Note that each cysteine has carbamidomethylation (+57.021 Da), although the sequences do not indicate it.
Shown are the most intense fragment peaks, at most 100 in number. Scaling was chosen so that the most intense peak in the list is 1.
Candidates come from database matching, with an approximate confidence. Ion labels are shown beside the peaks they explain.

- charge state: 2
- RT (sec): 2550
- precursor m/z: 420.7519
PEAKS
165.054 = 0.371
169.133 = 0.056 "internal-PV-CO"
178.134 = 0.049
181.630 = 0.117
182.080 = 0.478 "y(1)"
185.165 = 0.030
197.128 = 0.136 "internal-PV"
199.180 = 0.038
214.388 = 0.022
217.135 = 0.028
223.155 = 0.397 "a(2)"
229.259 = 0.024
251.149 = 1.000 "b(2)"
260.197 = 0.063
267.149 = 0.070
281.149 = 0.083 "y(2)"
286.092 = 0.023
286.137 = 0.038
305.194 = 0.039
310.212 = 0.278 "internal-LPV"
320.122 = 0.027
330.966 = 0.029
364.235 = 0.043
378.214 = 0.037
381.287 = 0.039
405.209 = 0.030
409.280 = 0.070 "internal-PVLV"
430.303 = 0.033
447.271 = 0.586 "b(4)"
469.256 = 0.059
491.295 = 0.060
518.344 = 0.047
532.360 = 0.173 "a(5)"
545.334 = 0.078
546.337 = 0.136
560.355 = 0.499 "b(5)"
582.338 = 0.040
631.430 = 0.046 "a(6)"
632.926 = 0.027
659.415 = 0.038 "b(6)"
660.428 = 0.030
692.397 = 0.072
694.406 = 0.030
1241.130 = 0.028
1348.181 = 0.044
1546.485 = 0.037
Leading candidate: HLPVLVY - highly likely
Mods: none
Calculated mass: 839.4905 Da
Cleavages seen: 4 of 6
Observed mass: 839.489 Da
Order not shown by the fragments: H1-L2, P3-V4

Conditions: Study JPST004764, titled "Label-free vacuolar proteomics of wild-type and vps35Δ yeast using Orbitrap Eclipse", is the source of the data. Species of origin: Saccharomyces cerevisiae. Sample details: strain: BY4741; material: isolated vacuoles; genotype: vps35 deletion; time: stationary phase. Cleavage enzyme: trypsin. Acquired on Orbitrap Eclipse with HCD.